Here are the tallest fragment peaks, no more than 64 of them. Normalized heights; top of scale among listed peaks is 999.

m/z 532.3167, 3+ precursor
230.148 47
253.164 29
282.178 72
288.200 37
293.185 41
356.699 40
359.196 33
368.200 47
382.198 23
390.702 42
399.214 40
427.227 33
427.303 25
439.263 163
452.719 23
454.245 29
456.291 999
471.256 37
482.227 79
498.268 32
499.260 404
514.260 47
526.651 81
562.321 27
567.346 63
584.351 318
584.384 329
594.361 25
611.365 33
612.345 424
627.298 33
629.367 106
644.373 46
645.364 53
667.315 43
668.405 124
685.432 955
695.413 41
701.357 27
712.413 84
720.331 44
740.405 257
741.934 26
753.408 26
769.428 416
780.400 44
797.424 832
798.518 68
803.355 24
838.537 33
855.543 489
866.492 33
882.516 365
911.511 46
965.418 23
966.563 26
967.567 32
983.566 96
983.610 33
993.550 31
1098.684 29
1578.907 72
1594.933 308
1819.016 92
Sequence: IPLDMVAGLNTPLIK
P(correct): 65%
Close rivals: IPLDMVAGLTNPLIK [25%]
The peaks leave doubt about the order of one residue pair.
Precursor neutral mass: 1593.928 Da
Annotated peaks, taking the likeliest candidate: 439.263 b4; 526.651 p-17^3; 668.405 y6-17; 685.432 y6; 712.413 a7; 740.405 b7; 797.424 b8; 798.518 y7; 855.543 y8; 1594.933 p

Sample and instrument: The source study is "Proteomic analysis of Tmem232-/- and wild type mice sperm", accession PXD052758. Sampled organism(s): Mus musculus. Conditions of this sample: material: sperm from caudal epididymis; time: 8 weeks old; multiplexed genotypes: Tmem232 knockout and wild type. The sample was digested using trypsin. The instrument used was timsTOF Pro. Where isotope peaks gave a fragment's charge, it was converted to its singly charged m/z.